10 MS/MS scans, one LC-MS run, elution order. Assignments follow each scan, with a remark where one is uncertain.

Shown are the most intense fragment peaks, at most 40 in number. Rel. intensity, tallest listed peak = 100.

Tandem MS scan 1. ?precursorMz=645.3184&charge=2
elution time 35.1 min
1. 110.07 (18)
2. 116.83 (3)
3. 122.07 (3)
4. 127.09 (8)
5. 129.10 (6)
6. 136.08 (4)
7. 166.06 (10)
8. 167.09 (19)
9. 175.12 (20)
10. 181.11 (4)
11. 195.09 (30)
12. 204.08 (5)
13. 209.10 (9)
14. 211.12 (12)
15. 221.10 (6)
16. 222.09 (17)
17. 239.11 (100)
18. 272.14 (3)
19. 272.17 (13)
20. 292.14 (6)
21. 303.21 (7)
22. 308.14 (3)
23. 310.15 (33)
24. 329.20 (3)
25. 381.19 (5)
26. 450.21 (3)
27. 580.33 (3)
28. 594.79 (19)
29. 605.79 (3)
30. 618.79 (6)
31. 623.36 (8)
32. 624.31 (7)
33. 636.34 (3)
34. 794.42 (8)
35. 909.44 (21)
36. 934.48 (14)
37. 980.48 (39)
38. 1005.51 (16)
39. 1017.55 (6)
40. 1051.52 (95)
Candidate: THAAS[Formyl]GITNFSR (90%)
Mass error: +4.8 ppm; Matched intensity: 67%; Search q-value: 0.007; Protein: 5,10-methenyltetrahydromethanopterin hydrogenase (hmd, Q6M0Z1); Position in protein: 13-24
Fragment assignments: immonium H 110.07 | y1 175.12 | int HA-CO 181.11 | int HA 209.10 | a2 211.12 | b2-H2O 221.10 | b2 239.11 | b3-H2O 292.14 | b3 310.15 | b4 381.19 | y11++ 594.79 | y5 624.31 | y7 794.42 | y8 909.44 | y9 980.48 | y10 1051.52

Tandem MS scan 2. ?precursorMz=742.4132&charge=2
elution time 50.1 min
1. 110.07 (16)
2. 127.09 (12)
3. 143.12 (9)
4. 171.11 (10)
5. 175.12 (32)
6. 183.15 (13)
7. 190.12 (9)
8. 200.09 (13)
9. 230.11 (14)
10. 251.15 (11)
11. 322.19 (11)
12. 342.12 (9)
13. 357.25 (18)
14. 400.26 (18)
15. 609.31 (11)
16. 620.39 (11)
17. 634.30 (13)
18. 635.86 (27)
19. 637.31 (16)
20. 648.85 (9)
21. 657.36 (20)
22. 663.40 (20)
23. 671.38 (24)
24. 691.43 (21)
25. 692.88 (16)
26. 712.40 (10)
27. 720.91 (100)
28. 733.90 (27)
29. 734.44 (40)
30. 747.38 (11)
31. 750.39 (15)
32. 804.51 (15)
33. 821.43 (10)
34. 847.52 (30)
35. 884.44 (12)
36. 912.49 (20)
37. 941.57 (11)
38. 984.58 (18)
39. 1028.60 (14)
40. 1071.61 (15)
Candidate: VAGGQSHLAGK[Carbamyl]IFR (90%)
Mass error: +4.2 ppm; Matched intensity: 46%; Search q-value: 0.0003
Fragment assignments: immonium H 110.07 | a2 143.12 | b2 171.11 | y1 175.12 | int HL 251.15 | y2 322.19 | a7 609.31 | b7 637.31 | y12-NH3++ 648.85 | y12++ 657.36 | y5 663.40 | y13++ 692.88 | prec-NH3++ 733.90 | y6 734.44 | b8 750.39 | b9 821.43 | y7 847.52 | y8 984.58 | y9 1071.61

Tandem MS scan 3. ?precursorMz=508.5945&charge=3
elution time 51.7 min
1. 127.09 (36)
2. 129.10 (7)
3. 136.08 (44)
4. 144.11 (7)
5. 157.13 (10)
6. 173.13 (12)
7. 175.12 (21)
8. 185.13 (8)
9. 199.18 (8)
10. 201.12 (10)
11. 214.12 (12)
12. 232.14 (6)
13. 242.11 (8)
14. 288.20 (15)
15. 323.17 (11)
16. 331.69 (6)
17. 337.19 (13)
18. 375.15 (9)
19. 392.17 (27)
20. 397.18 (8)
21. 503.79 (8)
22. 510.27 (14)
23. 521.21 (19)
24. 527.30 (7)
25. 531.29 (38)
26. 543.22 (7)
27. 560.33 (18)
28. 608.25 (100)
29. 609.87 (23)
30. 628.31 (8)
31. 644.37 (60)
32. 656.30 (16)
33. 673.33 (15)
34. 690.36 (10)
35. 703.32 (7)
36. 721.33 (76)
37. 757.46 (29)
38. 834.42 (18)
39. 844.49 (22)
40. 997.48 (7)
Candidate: IAGNK[Carbamyl]YILSEC[Carbamidomethyl]GR (90%)
Mass error: +3.6 ppm; Matched intensity: 54%; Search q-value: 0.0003; Protein: Large ribosomal subunit protein uL16 (rpl10e, Q6LXR0); Position in protein: 67-79
Fragment assignments: immonium Y 136.08 | a2 157.13 | int LS-CO 173.13 | y1 175.12 | b2 185.13 | int LS 201.12 | y2 232.14 | y3-NH3 375.15 | y3 392.17 | b5-NH3 510.27 | y4 521.21 | b5 527.30 | y5 608.25 | b6-NH3 673.33 | b6 690.36 | y6-H2O 703.32 | y6 721.33 | y7 834.42 | y8 997.48

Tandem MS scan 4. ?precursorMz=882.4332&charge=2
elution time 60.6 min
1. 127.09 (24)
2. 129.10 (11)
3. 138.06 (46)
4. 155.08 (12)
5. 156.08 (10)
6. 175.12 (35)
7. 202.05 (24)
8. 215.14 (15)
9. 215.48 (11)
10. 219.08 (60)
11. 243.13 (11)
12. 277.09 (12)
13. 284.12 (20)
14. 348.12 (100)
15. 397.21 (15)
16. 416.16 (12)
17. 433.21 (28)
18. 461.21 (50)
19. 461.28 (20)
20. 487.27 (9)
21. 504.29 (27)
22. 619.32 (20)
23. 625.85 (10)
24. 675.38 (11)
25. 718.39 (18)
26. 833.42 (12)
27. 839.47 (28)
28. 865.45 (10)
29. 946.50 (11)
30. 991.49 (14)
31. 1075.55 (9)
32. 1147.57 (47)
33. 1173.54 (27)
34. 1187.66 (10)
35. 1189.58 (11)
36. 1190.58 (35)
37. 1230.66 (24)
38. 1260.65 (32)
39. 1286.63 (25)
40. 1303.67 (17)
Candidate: unknown

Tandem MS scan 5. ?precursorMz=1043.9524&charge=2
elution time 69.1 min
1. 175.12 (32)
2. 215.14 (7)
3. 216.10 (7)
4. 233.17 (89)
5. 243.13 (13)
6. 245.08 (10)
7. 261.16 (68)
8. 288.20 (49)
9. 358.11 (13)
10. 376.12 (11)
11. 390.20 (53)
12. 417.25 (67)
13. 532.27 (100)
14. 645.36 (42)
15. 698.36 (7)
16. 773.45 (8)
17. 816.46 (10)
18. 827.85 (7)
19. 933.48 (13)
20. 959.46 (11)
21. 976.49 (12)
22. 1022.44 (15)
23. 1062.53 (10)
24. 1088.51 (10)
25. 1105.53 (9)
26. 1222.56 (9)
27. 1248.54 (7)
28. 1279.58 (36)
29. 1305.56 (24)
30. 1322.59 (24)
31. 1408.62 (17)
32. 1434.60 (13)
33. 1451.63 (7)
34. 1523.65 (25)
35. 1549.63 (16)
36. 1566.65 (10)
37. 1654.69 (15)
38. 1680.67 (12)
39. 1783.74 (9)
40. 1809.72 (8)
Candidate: no confident match

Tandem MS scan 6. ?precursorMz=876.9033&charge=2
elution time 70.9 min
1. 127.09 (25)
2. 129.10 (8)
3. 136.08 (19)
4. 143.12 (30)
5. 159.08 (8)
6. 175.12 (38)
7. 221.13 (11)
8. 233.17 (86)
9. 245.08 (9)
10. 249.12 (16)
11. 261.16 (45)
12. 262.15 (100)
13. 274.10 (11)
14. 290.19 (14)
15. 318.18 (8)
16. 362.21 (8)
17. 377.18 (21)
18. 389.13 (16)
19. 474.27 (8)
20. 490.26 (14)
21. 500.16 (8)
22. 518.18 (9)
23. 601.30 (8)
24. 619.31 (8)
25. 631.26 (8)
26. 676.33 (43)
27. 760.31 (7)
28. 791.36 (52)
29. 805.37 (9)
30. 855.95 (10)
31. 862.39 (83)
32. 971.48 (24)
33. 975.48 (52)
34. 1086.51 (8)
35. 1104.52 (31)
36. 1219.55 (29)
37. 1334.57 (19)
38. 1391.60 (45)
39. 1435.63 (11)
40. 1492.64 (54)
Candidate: IFTGDDELADE[Carbamidomethyl]LDSR (40%) / IFTGDDELAD[Carbamidomethyl]ELDSR (35%)
Same sequence; the site is what is uncertain.
Fragment assignments for the first candidate: int TG 159.08 | y1 175.12 | int FT-CO 221.13 | a2 233.17 | int DE 245.08 | int FT 249.12 | b2 261.16 | y2 262.15 | int TGD 274.10 | b3 362.21 | y3 377.18 | int TGDD 389.13 | y4 490.26 | y5 676.33 | b7-H2O 760.31 | y6 791.36 | y7 862.39 | y8 975.48 | y9-H2O 1086.51 | y9 1104.52 | y10 1219.55 | y11 1334.57 | y12 1391.60 | y13 1492.64

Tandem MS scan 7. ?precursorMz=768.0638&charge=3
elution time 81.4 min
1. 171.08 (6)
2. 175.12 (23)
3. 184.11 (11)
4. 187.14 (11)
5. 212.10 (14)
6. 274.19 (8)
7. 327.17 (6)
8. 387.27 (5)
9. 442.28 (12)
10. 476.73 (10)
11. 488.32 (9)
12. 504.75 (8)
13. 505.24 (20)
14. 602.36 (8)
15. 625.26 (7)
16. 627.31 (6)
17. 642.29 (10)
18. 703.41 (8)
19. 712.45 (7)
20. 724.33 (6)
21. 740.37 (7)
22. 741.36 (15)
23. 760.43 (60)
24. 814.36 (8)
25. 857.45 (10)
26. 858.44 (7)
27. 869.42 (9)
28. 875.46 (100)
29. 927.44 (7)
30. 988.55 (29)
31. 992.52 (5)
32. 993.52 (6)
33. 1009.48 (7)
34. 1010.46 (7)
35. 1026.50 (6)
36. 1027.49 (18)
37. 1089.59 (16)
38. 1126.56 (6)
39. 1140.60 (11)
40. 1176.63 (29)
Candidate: NPPN[Deamidated]AFVQTGVSTIDGTNTLVR (95%)
Mass error: +4.1 ppm; Matched intensity: 77%; Protein: A-type ATP synthase subunit B (atpB, Q6LYE6); Position in protein: 127-148
Fragment assignments: y1 175.12 | a2 184.11 | b2 212.10 | y2 274.19 | y3 387.27 | y4 488.32 | y5 602.36 | b6-NH3 625.26 | int PPN[Deamidated]AFV 627.31 | b6 642.29 | y6 703.41 | b7-NH3 724.33 | b7 741.36 | y7 760.43 | y8-H2O 857.45 | y8-NH3 858.44 | b8 869.42 | y8 875.46 | y9 988.55 | b10-H2O 1009.48 | b10-NH3 1010.46 | b10 1027.49 | y10 1089.59 | b11 1126.56 | y11 1176.63

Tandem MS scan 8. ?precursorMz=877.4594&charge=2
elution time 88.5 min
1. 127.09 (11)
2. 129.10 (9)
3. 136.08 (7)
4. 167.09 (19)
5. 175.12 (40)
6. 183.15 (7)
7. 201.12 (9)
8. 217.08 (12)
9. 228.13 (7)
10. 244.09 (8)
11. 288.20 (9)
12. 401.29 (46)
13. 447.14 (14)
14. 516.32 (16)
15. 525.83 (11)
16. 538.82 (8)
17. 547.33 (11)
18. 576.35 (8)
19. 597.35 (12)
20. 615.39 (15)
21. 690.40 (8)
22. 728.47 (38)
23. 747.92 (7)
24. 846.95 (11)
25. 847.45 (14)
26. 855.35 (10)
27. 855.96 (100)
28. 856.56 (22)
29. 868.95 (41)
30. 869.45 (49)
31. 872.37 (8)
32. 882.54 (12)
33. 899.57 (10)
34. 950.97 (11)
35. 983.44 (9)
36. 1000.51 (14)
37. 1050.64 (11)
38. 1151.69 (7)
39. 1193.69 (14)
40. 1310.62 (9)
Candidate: no reliable match

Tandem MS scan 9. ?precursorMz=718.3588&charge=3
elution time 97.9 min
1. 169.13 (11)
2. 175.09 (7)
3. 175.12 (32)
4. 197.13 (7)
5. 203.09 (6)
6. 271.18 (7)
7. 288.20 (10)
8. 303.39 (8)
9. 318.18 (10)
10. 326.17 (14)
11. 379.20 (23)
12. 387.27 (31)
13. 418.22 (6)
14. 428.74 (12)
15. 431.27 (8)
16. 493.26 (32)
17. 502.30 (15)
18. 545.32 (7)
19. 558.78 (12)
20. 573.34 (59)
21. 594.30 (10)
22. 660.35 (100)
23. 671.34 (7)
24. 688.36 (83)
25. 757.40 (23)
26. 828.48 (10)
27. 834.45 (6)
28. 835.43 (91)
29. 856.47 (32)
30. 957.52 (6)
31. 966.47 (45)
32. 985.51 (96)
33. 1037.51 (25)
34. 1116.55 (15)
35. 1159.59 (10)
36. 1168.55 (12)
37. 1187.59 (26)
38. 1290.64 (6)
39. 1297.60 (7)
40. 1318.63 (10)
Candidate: RQFLDPVEMAMFN[Deamidated]ADVIR (99%)
Mass error: +4.7 ppm; Matched intensity: 97%; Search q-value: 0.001; Protein: F420-dependent methylenetetrahydromethanopterin dehydrogenase (mtd, Q6M099); Position in protein: 125-142
Fragment assignments: int PV-CO 169.13 | int MA-CO 175.09 | y1 175.12 | int PV 197.13 | int MA 203.09 | y2-NH3 271.18 | y2 288.20 | int LDP 326.17 | b6++ 379.20 | y3 387.27 | y7++ 418.22 | b7++ 428.74 | b8++ 493.26 | y4 502.30 | b4 545.32 | b9++ 558.78 | y5 573.34 | b10++ 594.30 | b5 660.35 | y6-NH3 671.34 | y6 688.36 | b6 757.40 | a7 828.48 | y7 835.43 | b7 856.47 | a8 957.52 | y8 966.47 | b8 985.51 | y9 1037.51 | b9 1116.55 | a10 1159.59 | y10 1168.55 | b10 1187.59 | a11 1290.64 | y11 1297.60 | b11 1318.63

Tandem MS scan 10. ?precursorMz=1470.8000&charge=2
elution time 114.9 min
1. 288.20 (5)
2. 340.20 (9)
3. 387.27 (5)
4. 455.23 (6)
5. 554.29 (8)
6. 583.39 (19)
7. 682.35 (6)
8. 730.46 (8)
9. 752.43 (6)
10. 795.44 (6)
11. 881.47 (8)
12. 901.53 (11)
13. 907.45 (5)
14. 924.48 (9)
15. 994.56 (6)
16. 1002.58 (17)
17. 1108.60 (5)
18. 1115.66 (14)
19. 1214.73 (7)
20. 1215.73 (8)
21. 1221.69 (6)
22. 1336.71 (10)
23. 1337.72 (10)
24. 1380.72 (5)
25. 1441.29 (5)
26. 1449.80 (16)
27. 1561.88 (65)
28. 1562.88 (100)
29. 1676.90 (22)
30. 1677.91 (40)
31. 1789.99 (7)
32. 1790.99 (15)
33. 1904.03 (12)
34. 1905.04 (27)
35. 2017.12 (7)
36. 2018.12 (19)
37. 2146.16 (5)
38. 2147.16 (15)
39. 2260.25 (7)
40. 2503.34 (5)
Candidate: VPAK[Carbamyl]DQLELNIDPSYVITGNFPVVIR (85%) / [Carbamyl]-VPAKDQLELNIDPSYVITGNFPVVIR (5%)
Same sequence; the site is what is uncertain.
Mass error: +3.3 ppm; Matched intensity: 78%; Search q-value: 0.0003; Protein: 5-formaminoimidazole-4-carboxamide-1-(beta)-D-ribofuranosyl 5'-monophosphate synthetase (purP, A0A7J9PRA3); Position in protein: 239-264
Fragment assignments for the first candidate: y2 288.20 | int PAK[Carbamyl] 340.20 | y3 387.27 | int PAK[Carbamyl]D 455.23 | b5 554.29 | y5 583.39 | b6 682.35 | y6 730.46 | b7 795.44 | y8 901.53 | b8-NH3 907.45 | b8 924.48 | y9 1002.58 | y10 1115.66 | y11 1214.73 | y11 13C 1215.73 | y14 1561.88 | y14 13C 1562.88 | y15 1676.90 | y15 13C 1677.91 | y16 1789.99 | y16 13C 1790.99 | y17 1904.03 | y17 13C 1905.04 | y18 2017.12 | y19 2146.16

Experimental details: Source species: Methanococcus maripaludis. Recorded for this sample: strain: JJ (DSM 2067); genome: CP026606; material: cells; medium: McSe medium. Enzyme: trypsin. Peptides were fragmented with HCD and the spectra were recorded on Q Exactive.